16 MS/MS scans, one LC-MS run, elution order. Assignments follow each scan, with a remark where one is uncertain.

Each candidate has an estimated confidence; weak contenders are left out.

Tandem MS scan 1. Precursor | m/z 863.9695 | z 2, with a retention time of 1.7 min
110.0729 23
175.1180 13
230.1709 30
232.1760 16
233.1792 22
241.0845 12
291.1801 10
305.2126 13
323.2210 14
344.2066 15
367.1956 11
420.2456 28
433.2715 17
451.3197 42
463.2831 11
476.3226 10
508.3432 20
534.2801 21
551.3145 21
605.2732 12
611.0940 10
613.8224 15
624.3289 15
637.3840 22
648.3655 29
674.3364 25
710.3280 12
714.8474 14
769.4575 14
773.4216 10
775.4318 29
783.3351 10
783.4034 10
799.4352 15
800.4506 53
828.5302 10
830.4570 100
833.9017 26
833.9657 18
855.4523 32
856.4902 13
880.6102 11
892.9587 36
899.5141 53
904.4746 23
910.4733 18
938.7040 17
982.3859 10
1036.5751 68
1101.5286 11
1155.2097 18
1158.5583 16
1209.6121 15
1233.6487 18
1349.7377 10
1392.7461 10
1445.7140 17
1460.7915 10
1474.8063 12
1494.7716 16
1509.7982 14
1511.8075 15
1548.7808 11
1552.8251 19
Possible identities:
1. [TMTpro]-DN[Deamidated]RHVYEGK[TMTpro] | 90%
Explained intensity: 31%
Protein match: Formin-like protein 2 (FMNL2, Q96PY5)
Explained peaks: 1036.58: y6, 899.51: y5, 800.45: y4, 451.32: y1, 855.45: precursor-NH3²⁺, 420.25: b1, 674.34: b3-NH3, 110.07: Imm-H, 637.38: y3, 508.34: y2, 910.47: b5-NH3, 305.21: whole tag

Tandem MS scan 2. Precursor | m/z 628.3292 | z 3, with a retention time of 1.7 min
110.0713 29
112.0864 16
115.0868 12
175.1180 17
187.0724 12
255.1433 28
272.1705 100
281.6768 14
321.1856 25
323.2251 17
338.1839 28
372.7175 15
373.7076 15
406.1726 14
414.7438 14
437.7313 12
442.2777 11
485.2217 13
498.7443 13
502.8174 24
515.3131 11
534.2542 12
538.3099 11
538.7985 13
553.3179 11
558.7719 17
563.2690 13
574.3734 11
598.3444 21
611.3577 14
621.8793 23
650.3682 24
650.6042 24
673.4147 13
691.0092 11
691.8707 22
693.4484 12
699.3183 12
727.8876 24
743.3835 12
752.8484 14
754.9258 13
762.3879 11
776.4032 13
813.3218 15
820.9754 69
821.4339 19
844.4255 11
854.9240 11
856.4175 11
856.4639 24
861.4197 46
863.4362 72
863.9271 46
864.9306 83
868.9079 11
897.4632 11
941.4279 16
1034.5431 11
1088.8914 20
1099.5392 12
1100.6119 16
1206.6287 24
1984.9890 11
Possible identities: unassigned

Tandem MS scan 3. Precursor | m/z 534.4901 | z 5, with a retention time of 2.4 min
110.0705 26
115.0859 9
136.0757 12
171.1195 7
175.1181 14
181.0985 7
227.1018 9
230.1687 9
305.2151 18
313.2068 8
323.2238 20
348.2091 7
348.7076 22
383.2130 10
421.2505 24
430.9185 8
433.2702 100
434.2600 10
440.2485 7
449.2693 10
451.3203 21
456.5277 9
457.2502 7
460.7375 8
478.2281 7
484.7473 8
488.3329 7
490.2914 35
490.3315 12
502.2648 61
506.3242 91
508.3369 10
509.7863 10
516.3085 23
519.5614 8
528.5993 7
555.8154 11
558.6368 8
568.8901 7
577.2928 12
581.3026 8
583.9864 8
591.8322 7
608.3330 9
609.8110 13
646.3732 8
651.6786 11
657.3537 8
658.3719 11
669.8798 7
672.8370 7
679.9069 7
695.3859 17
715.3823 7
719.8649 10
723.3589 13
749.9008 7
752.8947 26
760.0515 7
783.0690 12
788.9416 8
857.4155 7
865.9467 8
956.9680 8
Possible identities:
1. [TMTpro]-EK[TMTpro]EDAHADPEIQPM[Oxidation]K[TMTpro] via the M+2 peak | 80%
2. [TMTpro]-EK[TMTpro]EDAHADPEIQP[Oxidation]MK[TMTpro] via the M+2 peak | 15%
These differ only in where the modification sits.
Protein match: Neuronal cell adhesion molecule (NRCAM, Q92823)
Explained peaks (top candidate): 502.26: b8³⁺, 752.89: b8²⁺, 110.07: Imm-H, 348.71: y3²⁺ 13C, 451.32: y1, 305.22: whole tag, 695.39: b7²⁺, 555.82: b4²⁺, 434.26: b1, 865.95: b10²⁺, 440.25: b6³⁺, 348.21: y3²⁺, 857.42: b10-NH3²⁺

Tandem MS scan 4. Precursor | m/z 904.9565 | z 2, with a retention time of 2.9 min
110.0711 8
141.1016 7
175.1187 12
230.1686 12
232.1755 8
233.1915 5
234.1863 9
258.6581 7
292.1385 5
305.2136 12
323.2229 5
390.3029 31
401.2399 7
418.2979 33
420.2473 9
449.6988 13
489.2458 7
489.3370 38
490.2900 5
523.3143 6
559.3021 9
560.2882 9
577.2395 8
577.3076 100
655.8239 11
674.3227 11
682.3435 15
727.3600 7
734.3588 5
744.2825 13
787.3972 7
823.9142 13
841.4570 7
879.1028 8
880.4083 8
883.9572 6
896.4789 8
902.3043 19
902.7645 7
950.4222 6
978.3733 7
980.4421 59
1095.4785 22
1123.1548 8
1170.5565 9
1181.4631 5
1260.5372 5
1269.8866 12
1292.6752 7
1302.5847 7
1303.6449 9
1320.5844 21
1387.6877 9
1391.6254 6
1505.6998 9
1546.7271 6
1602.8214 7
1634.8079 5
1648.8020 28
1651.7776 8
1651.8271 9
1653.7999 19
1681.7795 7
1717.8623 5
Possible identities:
1. [TMTpro]-LAPQN[Deamidated]GGSSDAPAYR | 99%
Explained intensity: 47%
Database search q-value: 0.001
Protein match: Torsin-1A-interacting protein 1 (TOR1AIP1, Q5JTV8)
Explained peaks: 577.31: y5, 980.44: y10, 489.34: b2, 418.30: b1, 390.30: a1, 1095.48: y11, 1320.58: y13, 305.21: whole tag, 175.12: y1, 674.32: y6-H2O, 560.29: y5-NH3, 1303.64: b11, 1302.58: y13-H2O, 489.25: y4-NH3, 1391.63: y14, 1634.81: b14

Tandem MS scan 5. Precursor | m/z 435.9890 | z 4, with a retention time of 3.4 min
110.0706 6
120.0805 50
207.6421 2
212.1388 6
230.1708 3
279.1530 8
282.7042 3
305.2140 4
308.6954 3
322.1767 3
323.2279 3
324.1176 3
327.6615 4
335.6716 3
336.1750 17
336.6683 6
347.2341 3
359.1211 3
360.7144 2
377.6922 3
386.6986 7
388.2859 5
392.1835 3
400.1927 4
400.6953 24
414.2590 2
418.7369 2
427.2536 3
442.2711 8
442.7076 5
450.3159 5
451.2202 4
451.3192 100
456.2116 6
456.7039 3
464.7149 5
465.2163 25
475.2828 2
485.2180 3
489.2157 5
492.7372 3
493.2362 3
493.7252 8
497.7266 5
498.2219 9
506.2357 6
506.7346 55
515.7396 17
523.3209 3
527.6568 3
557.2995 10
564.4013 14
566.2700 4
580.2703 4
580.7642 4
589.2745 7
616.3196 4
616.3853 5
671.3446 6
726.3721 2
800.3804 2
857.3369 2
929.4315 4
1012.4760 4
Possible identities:
1. [TMTpro]-HDNEETFLK[TMTpro] | 99%
Explained intensity: 72%
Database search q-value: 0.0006
Protein match: Albumin (ALB, P02768)
Termini: one end was not made by the enzyme
Explained peaks: 451.32: y1, 506.73: b6-H2O²⁺, 120.08: Imm-F, 465.22: b5²⁺, 400.70: b4²⁺, 336.18: b3²⁺, 515.74: b6²⁺, 564.40: y2, 557.30: b2, 442.27: b1, 279.15: b2²⁺, 589.27: b7²⁺, 110.07: Imm-H, 671.34: b3, 456.21: b5-H2O²⁺, 305.21: whole tag, 580.76: b7-NH3²⁺, 929.43: b5, 327.66: b3-NH3²⁺, 580.27: b7-H2O²⁺, 456.70: b5-NH3²⁺, 392.18: b4-NH3²⁺, 359.12: internal DNE, 282.70: y2²⁺, 800.38: b4

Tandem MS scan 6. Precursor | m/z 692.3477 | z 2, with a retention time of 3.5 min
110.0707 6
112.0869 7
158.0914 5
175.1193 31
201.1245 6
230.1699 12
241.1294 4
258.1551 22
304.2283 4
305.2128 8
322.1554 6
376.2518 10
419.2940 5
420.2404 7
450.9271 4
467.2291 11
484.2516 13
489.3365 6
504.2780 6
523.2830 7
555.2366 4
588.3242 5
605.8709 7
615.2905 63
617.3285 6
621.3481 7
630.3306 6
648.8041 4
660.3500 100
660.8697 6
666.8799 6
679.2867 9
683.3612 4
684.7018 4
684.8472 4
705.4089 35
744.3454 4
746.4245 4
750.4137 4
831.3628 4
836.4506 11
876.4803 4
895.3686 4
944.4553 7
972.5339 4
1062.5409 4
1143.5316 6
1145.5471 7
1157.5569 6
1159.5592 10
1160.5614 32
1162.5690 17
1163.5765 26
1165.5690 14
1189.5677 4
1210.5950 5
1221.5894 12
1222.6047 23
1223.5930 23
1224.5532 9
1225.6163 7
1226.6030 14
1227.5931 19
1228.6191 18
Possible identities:
1. [TMTpro]-ALTDMPQ[Deamidated]M[Oxidation]R | 98%
Explained intensity: 46%
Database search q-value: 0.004
Protein match: Fibrinogen alpha chain (FGA, P02671)
Explained peaks: 660.35: precursor-CH4SO²⁺, 615.29: y5-CH4SO, 705.41: b4, 175.12: y1, 258.16: y2-CH4SO, 484.25: y4-CH4SO, 836.45: b5, 376.25: b1, 679.29: y5, 305.21: whole tag, 944.46: y8-CH4SO, 112.09: Imm-R-NH3, 489.34: b2, 322.16: y2, 158.09: y1-NH3, 1062.54: b7, 895.37: y7, 831.36: y7-CH4SO

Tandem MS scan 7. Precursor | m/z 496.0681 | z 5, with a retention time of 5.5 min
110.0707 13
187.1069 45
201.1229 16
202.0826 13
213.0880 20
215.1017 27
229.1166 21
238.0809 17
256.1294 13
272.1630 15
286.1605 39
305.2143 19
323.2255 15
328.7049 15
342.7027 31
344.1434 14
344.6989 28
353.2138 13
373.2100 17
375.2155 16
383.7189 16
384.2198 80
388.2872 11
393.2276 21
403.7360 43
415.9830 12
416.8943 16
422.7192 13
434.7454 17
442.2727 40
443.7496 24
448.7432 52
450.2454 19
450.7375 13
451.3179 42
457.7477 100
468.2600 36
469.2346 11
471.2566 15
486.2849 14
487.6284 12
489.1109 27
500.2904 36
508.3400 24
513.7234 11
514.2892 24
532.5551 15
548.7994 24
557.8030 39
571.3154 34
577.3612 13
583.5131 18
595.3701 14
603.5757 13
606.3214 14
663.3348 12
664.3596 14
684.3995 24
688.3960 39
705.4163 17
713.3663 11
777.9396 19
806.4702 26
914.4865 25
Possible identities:
1. [TMTpro]-HELTEISNVDVETQS[Dehydrated]GK[TMTpro] | 80%
2. [TMTpro]-HELTEISNVDVET[Dehydrated]QSGK[TMTpro] | 5%
These differ only in where the modification sits.
Protein match: Neuroblast differentiation-associated protein AHNAK (AHNAK, Q09666)
Explained peaks (top candidate): 457.75: b5²⁺, 384.22: b4-H2O²⁺, 448.74: b5-H2O²⁺, 187.11: internal VD-CO, 403.74: y5²⁺, 451.32: y1, 442.27: b1, 688.40: y4-NH3, 286.16: b2²⁺, 557.80: b7²⁺, 468.26: y6²⁺, 571.32: b2, 342.70: b3²⁺, 344.70: y4-NH3²⁺, 215.10: internal VD, 806.47: y5, 914.49: b5, 548.80: b7-H2O²⁺, 508.34: y2, 684.40: b3, 514.29: b6²⁺, 393.23: b4²⁺, 229.12: internal VE, 305.21: whole tag, 705.42: y4, 201.12: internal IS, 344.14: internal DVE, 664.36: b9²⁺, 202.08: internal SN, 110.07: Imm-H, 577.36: y3, 353.21: y4²⁺, 713.37: b10-NH3²⁺

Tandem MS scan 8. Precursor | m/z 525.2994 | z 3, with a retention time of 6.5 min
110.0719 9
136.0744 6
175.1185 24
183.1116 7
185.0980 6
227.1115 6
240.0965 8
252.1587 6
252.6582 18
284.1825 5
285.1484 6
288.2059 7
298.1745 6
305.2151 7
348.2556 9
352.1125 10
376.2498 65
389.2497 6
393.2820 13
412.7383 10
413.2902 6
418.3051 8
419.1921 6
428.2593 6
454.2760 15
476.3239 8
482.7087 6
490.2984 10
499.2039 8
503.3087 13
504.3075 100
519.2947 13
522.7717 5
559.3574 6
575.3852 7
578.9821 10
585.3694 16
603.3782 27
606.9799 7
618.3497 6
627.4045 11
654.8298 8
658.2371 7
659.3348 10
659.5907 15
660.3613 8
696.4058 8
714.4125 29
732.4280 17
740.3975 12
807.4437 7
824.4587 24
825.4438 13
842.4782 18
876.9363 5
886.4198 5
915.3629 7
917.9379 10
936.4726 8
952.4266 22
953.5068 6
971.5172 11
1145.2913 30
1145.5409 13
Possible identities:
1. [TMTpro]-AQVEQELT[Dehydrated]TLR | 70%
2. [TMTpro]-AQVEQE[Dehydrated]LTTLR | 10%
3. [TMTpro]-AQVEQELTT[Dehydrated]LR | 5%
These differ only in where the modification sits.
Explained peaks (top candidate): 504.31: b2, 376.25: b1, 714.41: y6, 603.38: b3, 824.46: y7-H2O, 175.12: y1, 842.48: y7, 732.43: b4, 585.37: y5, 454.28: y4-H2O, 519.29: precursor-H2O³⁺, 825.44: y7-NH3, 971.52: y8, 412.74: y7-H2O²⁺, 348.26: a1, 696.41: y6-H2O, 288.21: y2, 305.22: whole tag, 575.39: a3, 389.25: y3, 953.51: y8-H2O, 298.17: internal LT[Dehydrated]T, 284.18: y5-H2O²⁺

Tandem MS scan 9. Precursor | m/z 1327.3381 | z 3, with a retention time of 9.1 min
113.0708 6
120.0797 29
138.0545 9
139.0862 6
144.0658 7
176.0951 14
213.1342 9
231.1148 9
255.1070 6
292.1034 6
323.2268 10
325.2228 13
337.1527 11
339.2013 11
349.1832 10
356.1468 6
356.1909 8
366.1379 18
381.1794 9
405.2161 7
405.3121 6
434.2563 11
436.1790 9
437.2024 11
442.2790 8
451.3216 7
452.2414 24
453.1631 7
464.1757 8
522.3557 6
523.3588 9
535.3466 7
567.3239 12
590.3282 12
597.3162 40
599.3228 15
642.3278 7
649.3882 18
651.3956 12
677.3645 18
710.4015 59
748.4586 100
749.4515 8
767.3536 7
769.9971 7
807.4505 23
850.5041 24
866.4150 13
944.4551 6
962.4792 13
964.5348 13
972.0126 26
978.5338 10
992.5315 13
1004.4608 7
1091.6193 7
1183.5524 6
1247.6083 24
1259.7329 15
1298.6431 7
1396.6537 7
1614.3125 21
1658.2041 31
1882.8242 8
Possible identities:
1. [TMTpro]-EYIPGQPPLSQSSDSSPTRN[Deamidated]SEPAGLETPEAK[TMTpro] via the M+1 peak | 70%
2. [TMTpro]-EYIPGQPPLSQ[Deamidated]SSDSSPTRNSEPAGLETPEAK[TMTpro] via the M+1 peak | 20%
Protein match: Bifunctional glutamate/proline--tRNA ligase (EPRS1, P07814)
Explained peaks (top candidate): 748.46: y4, 710.40: b3, 597.32: b2, 807.45: b4, 992.53: b6, 964.53: a6, 590.33: internal PGQPPL, 651.40: y3, 434.26: b1, 339.20: internal PAGL, 978.53: y6, 523.36: y2 13C, 451.32: y1, 1091.62: y7, 522.36: y2

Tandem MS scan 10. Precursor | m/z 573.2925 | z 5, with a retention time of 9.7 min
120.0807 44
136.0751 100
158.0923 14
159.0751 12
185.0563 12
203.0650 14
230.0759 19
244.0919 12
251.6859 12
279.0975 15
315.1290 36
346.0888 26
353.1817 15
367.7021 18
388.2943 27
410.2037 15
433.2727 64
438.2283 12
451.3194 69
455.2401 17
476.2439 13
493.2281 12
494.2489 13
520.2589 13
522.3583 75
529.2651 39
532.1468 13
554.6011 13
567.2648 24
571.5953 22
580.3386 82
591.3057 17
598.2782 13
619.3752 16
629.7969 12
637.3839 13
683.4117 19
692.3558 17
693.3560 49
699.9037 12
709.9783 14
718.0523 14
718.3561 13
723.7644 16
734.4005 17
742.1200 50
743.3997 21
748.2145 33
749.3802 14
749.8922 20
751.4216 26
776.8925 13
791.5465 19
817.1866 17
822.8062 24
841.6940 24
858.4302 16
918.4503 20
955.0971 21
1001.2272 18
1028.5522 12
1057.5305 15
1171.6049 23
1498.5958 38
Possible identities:
1. [TMTpro]-QFYDQALQQAVVDDDANN[Deamidated]AK[TMTpro] | 85%
Explained intensity: 41%
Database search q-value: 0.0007
Protein match: CD81 antigen (CD81, P60033)
Explained peaks: 136.08: Imm-Y, 580.34: b2, 522.36: y2, 451.32: y1, 433.27: b1, 120.08: Imm-F, 315.13: internal DQA, 346.09: internal DDD, 751.42: y4, 743.40: b3, 367.70: y4-NH3²⁺, 734.40: y4-NH3, 619.38: y3-H2O, 858.43: b4, 1057.53: b6, 637.38: y3

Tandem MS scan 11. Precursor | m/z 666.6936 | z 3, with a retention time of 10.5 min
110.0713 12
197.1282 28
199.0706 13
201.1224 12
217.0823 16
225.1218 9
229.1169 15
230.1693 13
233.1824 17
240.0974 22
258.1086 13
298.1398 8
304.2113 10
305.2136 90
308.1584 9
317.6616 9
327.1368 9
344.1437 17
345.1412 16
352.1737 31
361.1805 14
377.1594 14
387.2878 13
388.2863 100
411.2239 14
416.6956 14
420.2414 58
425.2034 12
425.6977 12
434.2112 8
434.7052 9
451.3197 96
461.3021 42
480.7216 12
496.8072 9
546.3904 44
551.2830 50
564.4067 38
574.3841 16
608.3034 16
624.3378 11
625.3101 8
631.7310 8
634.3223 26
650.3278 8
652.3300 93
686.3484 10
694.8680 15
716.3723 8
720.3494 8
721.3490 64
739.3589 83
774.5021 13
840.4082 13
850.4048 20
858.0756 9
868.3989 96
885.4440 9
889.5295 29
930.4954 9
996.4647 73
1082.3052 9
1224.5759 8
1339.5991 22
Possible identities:
1. [TMTpro]-DMTSEQLDD[Dehydrated]ILK[TMTpro] | 60%
Explained peaks: 451.32: y1, 868.40: b5, 652.33: b3, 305.21: whole tag, 739.36: b4, 996.46: b6, 721.35: b4-H2O, 420.24: b1, 551.28: b2, 546.39: y2-H2O, 564.41: y2, 889.53: y5, 634.32: b3-H2O, 240.10: internal EQ-H2O, 850.40: b5-H2O, 217.08: internal SE, 345.14: internal SEQ, 229.12: internal LD, 258.11: internal EQ, 840.41: a5, 774.50: y4, 199.07: internal SE-H2O, 201.12: internal LD-CO, 624.34: a3, 1224.58: b8

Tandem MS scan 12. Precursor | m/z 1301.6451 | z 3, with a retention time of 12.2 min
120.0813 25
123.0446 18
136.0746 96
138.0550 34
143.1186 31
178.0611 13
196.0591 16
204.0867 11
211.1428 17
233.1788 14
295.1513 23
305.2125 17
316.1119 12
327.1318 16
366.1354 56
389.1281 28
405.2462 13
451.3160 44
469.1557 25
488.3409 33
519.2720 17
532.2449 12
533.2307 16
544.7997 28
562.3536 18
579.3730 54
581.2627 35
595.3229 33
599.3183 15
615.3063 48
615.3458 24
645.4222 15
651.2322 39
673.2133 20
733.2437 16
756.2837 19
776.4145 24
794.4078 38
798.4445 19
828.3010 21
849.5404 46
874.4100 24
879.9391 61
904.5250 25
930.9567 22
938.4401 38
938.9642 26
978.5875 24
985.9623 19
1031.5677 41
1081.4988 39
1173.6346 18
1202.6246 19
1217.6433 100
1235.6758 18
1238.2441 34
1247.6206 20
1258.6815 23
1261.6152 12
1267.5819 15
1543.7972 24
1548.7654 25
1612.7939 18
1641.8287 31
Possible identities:
1. [TMTpro]-LLNQEEGEYYNVPIPEGDEEGNMELRQK[TMTpro] via the M+1 peak | 40%
2. [TMTpro]-LLNQEEGEYYN[Deamidated]VPIPEGDEEGNMELRQK[TMTpro] | 10%
Either deamidation, or the instrument picked a heavier isotope.
Explained peaks (top candidate): 1217.64: b8, 136.07: Imm-Y, 579.37: y2, 451.32: y1, 1031.57: b6, 562.35: y2-NH3, 305.21: whole tag, 645.42: b3, 316.11: internal EEG, 1261.62: y19²⁺

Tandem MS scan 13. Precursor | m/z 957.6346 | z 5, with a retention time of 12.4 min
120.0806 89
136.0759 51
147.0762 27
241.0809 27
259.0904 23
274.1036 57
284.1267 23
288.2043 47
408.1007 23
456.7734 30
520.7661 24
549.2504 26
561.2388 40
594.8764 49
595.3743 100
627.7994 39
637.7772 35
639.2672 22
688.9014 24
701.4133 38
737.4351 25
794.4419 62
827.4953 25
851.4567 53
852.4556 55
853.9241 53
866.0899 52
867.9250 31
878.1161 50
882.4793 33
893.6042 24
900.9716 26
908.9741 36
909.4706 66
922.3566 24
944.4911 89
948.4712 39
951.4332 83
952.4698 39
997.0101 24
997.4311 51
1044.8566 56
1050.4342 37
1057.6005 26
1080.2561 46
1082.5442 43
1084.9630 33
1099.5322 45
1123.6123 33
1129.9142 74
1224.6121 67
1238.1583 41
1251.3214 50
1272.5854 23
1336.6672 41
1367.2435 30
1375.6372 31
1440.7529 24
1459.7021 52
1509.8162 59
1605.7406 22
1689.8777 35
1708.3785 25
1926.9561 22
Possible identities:
1. [TMTpro]-SFRPLLGLPDADDDAFEEYSADVEEEEPEADHPQM[Oxidation]GVSQQ via the M+1 peak | 30%
2. [TMTpro]-SFRPLLGLPDADDDAFEEYSADVEEEEPEADHP[Oxidation]QMGVSQQ via the M+1 peak | 10%
3. [TMTpro]-SFRPLLGLPDADDDAFEEYSADVEEEEP[Oxidation]EADHPQMGVSQQ via the M+1 peak | 10%
These differ only in where the modification sits.
Explained peaks (top candidate): 595.37: b8²⁺ 13C, 944.49: b15²⁺, 120.08: Imm-F, 909.47: b14²⁺ 13C, 851.46: b13²⁺, 136.08: Imm-Y, 594.88: b8²⁺, 1082.54: b17²⁺, 908.97: b14²⁺, 147.08: y1

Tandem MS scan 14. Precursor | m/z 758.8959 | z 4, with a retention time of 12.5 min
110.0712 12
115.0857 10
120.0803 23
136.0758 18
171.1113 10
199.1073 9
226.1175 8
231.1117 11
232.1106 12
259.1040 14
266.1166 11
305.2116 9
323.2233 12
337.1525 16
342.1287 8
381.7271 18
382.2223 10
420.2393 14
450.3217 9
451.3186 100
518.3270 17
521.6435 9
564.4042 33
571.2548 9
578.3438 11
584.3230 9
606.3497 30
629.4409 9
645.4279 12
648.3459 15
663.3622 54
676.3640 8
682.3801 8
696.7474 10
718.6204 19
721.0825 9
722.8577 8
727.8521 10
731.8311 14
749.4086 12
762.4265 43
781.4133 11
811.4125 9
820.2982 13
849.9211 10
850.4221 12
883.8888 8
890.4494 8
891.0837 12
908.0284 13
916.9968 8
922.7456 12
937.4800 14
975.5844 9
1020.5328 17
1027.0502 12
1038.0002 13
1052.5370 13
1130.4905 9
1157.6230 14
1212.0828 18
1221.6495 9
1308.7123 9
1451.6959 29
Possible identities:
1. [TMTpro]-DSVGVSGNLSLPTTEEFEDDAIK[TMTpro] via the M+1 peak | 90%
Explained intensity: 39%
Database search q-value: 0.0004
Protein match: Caspase-1 (CASP1, P29466)
Explained peaks: 451.32: y1, 663.36: b4, 762.43: b5, 564.40: y2, 606.35: b3, 120.08: Imm-F, 1020.53: b8, 259.10: internal SGN, 420.24: b1, 850.42: y12²⁺ 13C, 578.34: a3, 849.92: y12²⁺, 305.21: whole tag

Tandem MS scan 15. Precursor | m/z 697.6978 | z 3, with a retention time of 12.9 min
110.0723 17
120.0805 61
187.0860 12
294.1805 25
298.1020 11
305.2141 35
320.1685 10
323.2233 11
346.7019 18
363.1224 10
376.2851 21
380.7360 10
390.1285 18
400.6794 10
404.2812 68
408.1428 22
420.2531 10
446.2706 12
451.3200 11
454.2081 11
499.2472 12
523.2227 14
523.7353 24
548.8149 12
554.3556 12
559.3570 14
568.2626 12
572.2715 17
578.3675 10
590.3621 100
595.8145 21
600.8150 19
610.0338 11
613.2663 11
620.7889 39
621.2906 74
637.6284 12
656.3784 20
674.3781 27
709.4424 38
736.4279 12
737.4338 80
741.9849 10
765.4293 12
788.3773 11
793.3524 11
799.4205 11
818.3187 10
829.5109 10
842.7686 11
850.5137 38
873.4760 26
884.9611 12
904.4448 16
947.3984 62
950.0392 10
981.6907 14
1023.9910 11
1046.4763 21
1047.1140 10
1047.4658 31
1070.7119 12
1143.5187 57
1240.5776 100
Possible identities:
1. [TMTpro]-VWFLPPVC[Carbamidomethyl]MAHC[Carbamidomethyl]IR via the M+1 peak | 99%
Explained intensity: 60%
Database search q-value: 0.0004
Protein match: Constitutive coactivator of PPAR-gamma-like protein 1 (FAM120A, Q9NZB2)
Explained peaks: 1240.58: y10, 590.36: b2, 737.43: b3, 621.29: y10²⁺ 13C, 404.28: b1, 947.40: y7, 120.08: Imm-F, 1143.52: y9, 620.79: y10²⁺, 850.51: b4, 709.44: a3, 305.21: whole tag, 294.18: internal PPV, 523.74: y8²⁺, 1046.48: y8, 376.29: a1, 572.27: y9²⁺, 110.07: Imm-H, 568.26: y4-NH3, 454.21: internal PPVC[Carbamidomethyl]

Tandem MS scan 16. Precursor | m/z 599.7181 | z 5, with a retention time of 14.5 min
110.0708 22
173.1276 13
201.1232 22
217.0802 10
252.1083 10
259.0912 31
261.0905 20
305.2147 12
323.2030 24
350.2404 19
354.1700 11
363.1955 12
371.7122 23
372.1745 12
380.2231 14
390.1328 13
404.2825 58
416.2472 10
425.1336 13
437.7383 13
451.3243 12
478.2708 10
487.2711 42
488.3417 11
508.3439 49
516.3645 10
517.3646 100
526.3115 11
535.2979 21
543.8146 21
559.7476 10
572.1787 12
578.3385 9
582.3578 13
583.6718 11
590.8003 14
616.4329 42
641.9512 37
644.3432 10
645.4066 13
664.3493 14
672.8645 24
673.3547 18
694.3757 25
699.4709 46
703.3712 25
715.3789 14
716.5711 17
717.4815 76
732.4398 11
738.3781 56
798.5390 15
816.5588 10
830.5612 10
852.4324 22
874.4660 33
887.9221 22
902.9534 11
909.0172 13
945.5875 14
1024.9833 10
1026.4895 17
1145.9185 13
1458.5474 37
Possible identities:
1. [TMTpro]-VLVTVEEDDTIMEELVDNHGK[TMTpro] via the M+1 peak | 99%
Explained intensity: 67%
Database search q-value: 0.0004
Protein match: N-acetylneuraminate-9-phosphate synthase (NANS, Q9NR45)
Explained peaks: 517.36: b2, 717.48: b4, 404.28: b1, 738.38: y10²⁺, 508.34: y2, 699.47: b4-H2O, 616.43: b3, 487.27: y6²⁺, 874.47: y5, 259.09: internal EE, 672.86: y9²⁺, 323.20: y3²⁺, 371.71: y4-NH3²⁺, 110.07: Imm-H, 201.12: internal VT, 543.81: y7²⁺, 535.30: y7-NH3²⁺, 261.09: internal ME, 798.54: b5-H2O, 945.59: b6, 664.35: y9-NH3²⁺, 380.22: y4²⁺, 390.13: internal MEE, 437.74: y5²⁺, 645.41: y3, 173.13: internal VT-CO, 451.32: y1, 305.21: whole tag, 372.17: internal EEL, 902.95: y13²⁺, 478.27: y6-H2O²⁺, 217.08: internal DT, 1024.98: y15²⁺, 252.11: internal NH, 816.56: b5

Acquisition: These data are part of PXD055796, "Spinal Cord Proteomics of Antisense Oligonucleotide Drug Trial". Sample origin: Homo sapiens. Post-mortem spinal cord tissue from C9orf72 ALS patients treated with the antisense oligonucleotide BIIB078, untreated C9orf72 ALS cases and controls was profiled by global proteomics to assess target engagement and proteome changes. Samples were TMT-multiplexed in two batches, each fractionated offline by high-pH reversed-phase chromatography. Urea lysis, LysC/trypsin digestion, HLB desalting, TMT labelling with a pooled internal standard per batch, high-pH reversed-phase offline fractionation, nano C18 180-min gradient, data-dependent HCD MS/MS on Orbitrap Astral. Recorded for this sample: run type: fraction series; material: spinal cord tissue; extract: high-pH reversed-phase peptide fraction; fraction: 56. Protease used: trypsin. MS instrument: Orbitrap Astral | fragmentation: HCD.